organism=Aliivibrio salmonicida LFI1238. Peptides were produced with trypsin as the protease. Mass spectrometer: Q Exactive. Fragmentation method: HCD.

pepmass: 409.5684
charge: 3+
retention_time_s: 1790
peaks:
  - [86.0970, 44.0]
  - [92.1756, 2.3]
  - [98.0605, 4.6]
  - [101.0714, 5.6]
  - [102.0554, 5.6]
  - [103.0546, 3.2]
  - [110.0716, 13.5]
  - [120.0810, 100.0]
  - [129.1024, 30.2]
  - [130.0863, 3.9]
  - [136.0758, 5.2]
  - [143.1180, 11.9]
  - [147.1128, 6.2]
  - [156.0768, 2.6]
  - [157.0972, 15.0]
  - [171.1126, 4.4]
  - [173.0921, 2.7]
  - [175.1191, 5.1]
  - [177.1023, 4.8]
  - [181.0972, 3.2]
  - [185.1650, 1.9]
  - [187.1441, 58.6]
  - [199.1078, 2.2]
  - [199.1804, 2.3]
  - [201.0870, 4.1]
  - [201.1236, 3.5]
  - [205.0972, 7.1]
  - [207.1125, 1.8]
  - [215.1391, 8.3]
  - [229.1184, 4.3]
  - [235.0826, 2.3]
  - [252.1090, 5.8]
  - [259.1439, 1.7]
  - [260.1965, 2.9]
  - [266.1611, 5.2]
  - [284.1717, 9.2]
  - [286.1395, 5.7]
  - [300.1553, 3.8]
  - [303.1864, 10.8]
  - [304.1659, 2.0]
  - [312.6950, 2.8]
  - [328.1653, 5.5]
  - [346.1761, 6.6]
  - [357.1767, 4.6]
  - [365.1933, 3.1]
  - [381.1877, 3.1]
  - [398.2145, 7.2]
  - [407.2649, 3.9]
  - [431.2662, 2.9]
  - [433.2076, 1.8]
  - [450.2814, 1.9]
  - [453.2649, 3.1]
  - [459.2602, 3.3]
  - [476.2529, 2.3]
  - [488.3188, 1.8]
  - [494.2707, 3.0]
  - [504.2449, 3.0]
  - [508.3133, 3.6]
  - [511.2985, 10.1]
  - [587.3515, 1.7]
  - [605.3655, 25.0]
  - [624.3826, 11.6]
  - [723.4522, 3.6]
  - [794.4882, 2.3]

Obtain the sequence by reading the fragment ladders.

The 3+ precursor at m/z 409.5684 corresponds to a neutral mass of 1225.683 Da.

y fragments, read from the C-terminus, starting with one water and one proton (19.018):
y1 147.1128: +128.0950 = K
y2 284.1717: +137.0589 = H
y3 398.2145: +114.0428 = N
y4 511.2985: +113.0840 = L/I
y5 624.3826: +113.0841 = L/I
y6 723.4522: +99.0696 = V
y7 794.4882: +71.0360 = A
Gap from the last y ion to MH+: 432.20 = residues left unassigned

b ladder, starting at 1.007 for a proton, read from the N-terminus:
b2 205.0972: +204.0899 = a gap, perhaps F + G
b3 304.1659: +99.0687 = V
b4 433.2076: +129.0417 = E
b5 504.2449: +71.0373 = A

Reading, N- to C-terminus: [204.0899]VEAVLLNHK (unresolved stretches are given as masses). Leu and Ile weigh the same, so both are written L.

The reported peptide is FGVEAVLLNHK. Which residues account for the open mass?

The gap of 204.0899 is FG, calculated 204.090.
Total: 1225.682 Da calculated, 1225.683 Da from the precursor.

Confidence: 99%
What each peak is: [(120.0810, "F immonium"), (86.0970, "L/I immonium"), (129.1024, "y(1)-H2O"), (157.0972, "int GV"), (110.0716, "H immonium"), (143.1180, "int AV-CO"), (624.3826, "y(5)"), (511.2985, "y(4)"), (284.1717, "y(2)"), (398.2145, "y(3)"), (205.0972, "b(2)"), (147.1128, "y(1)"), (252.1090, "int NH"), (286.1395, "int GVE"), (102.0554, "E immonium"), (266.1611, "y(2)-H2O"), (177.1023, "a(2)"), (357.1767, "int GVEA"), (171.1126, "int AV"), (229.1184, "int VE"), (201.0870, "int EA"), (130.0863, "y(1)-NH3"), (300.1553, "int VEA"), (723.4522, "y(6)"), (201.1236, "int VE-CO"), (365.1933, "int LNH"), (453.2649, "y(8)-H2O²⁺"), (381.1877, "y(3)-NH3"), (494.2707, "y(4)-NH3"), (504.2449, "b(5)"), (312.6950, "y(5)²⁺"), (173.0921, "int EA-CO"), (476.2529, "a(5)"), (794.4882, "y(7)"), (304.1659, "b(3)"), (433.2076, "b(4)")]